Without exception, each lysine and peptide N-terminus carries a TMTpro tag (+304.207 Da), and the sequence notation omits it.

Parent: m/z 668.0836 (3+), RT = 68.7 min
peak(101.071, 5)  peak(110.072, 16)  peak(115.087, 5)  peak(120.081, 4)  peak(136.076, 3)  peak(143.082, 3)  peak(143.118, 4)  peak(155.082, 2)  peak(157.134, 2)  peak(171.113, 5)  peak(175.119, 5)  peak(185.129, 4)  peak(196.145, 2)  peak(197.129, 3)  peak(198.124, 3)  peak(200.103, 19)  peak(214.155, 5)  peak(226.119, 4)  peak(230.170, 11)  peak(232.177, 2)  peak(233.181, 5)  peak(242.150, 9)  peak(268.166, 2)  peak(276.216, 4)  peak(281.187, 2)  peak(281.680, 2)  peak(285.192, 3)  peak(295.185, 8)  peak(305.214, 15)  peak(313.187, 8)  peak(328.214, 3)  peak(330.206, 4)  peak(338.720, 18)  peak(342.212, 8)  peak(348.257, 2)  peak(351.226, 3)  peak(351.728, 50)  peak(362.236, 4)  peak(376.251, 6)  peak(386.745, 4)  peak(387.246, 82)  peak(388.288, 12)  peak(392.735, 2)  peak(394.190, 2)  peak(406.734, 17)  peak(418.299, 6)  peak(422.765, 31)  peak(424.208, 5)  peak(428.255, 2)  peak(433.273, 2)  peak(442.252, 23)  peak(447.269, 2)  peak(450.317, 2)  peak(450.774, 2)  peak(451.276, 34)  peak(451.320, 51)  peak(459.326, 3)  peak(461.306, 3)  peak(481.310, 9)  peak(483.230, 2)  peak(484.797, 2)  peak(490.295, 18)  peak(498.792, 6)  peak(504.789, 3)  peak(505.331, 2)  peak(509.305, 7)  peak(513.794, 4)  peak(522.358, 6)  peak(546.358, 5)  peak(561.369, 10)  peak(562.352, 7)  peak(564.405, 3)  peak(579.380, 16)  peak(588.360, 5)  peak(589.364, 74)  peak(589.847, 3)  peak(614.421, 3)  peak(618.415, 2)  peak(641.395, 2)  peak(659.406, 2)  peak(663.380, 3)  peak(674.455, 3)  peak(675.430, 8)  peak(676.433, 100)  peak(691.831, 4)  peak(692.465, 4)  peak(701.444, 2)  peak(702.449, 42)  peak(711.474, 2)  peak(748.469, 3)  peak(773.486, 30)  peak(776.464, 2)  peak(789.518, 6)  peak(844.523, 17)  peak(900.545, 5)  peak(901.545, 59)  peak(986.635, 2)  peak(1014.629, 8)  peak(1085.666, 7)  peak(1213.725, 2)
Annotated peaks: 451.320 = y1+ +K, 579.380 = y2+ +Q, 676.433 = y3+ +P, 338.720 = y3++, 789.518 = y4+ +I, 376.251 = b1+ +A, 490.295 = b2+ +N, 589.364 = b3+ +V, 702.449 = b4+ +I, 773.486 = b5+ +A, 844.523 = b6+ +A, 901.545 = b7+ +G, 1014.629 = b8+ +L, 1085.666 = b9+ +A, 1213.725 = b10+ +Q, 562.352 = y2-NH3+, 281.680 = y2-NH3++, 659.406 = y3-NH3+, 330.206 = y3-NH3++, 386.745 = y4-NH3++, 900.545 = y5-NH3+, 450.774 = y5-NH3++, 748.469 = y12-NH3++, 348.257 = a1+, 561.369 = a3+, 674.455 = a4+, 986.635 = a8+, 115.087 = int(AA-CO), 143.082 = int(AA), 143.118 = int(GL-CO), 157.134 = int(IA-CO), 171.113 = int(GL), 185.129 = int(IA), 198.124 = int(PQ-CO), 200.103 = int(AQ), 214.155 = int(QI-CO), 226.119 = int(PQ), 242.150 = int(QI), 313.187 = int(LAQ), 101.071 = Q immonium, 305.214 = intact tag
Best hit: ANVIAAGLAQIPQK
Confidence: confident, 99%
Modifications: only the fixed ones | Chemical formula: C78[13C]14H158N20[15N]4O24 | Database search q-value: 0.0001 | Protein match: UDP-glucuronosyltransferase (Ugt2b34, Q8K154) | Protein positions: 324-337 | Species: Mus musculus | Neutral mass: 2001.229 Da

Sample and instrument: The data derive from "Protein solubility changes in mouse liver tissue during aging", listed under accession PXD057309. Sampled organism(s): Mus musculus. The proteins underwent trypsin digestion. Spectra from Orbitrap Exploris 480, fragmentation method HCD.